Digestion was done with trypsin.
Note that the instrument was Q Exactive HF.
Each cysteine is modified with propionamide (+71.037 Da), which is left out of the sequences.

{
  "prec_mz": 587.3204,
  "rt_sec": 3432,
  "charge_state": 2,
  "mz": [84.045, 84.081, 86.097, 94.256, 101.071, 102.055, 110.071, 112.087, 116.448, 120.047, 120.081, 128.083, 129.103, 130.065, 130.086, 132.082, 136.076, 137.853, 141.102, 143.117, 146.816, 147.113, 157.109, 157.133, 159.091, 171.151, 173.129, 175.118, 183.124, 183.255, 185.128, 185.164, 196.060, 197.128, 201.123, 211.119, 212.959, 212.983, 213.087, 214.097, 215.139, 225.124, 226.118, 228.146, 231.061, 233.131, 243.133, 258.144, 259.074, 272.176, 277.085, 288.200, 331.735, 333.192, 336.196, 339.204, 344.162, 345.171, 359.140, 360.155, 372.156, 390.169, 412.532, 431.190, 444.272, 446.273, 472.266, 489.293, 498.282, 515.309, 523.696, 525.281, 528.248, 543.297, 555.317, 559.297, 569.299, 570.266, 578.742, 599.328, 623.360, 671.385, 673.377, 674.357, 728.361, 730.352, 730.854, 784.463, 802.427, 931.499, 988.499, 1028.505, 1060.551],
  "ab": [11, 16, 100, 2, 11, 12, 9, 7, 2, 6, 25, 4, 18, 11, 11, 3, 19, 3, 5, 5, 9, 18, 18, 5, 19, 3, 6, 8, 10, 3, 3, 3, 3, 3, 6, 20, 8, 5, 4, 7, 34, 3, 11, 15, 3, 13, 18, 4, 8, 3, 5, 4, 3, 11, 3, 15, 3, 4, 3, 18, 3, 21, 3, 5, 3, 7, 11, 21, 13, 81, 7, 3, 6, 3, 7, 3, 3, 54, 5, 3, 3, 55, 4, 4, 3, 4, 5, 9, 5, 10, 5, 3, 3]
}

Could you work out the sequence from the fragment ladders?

From precursor m/z 587.3204 and charge 2+, the neutral mass comes to 1172.626 Da.

y series, C-terminal residue first, counted from water plus a proton (19.018):
y1 147.113: +128.095 = K
y2 333.192: +186.079 = W
y3 446.273: +113.081 = L/I
y5 671.385: +225.112 = a gap consistent with P + Q
y6 784.463: +113.078 = L/I
y7 931.499: +147.036 = M(+15.99)
y8 1060.551: +129.052 = E
Subtracting the last y ion from MH+: 113.08 = L/I

The b ions, taken from the N-terminus, build up from a proton (1.007):
b2 243.133: +242.126 = a gap consistent with E + L/I, or K + N
b3 390.169: +147.036 = M(+15.99)
b 728.361: +338.192 = a gap, not read here
Difference between MH+ less water and the last b ion: 427.26 = a gap, not read here

What the steps support is LEM[Oxidation]L[225.112 Da]LWK; they leave the rest open. Each L may be isoleucine.

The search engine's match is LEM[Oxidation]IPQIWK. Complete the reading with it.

The gap of 225.112 is PQ, calculated 225.111.
Its calculated mass is 1172.626 Da, and the precursor gives 1172.626.

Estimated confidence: confident, 99%
Identified fragments: 86.10 L/I immonium, 671.39 y5, 215.14 a2, 390.17 b3, 159.09 W immonium, 129.10 y1-H2O, 147.11 y1, 243.13 b2, 84.08 K-NH3 immonium, 339.20 int IPQ, 102.06 E immonium, 101.07 Q immonium, 130.09 y1-NH3, 333.19 y2, 84.05 E-H2O immonium, 931.50 y7, 784.46 y6, 446.27 y3, 555.32 parent-CH4SO 2+, 525.28 int PQIW, 336.20 y5 2+, 1060.55 y8, 372.16 b3-H2O, 728.36 b6, 225.12 b2-H2O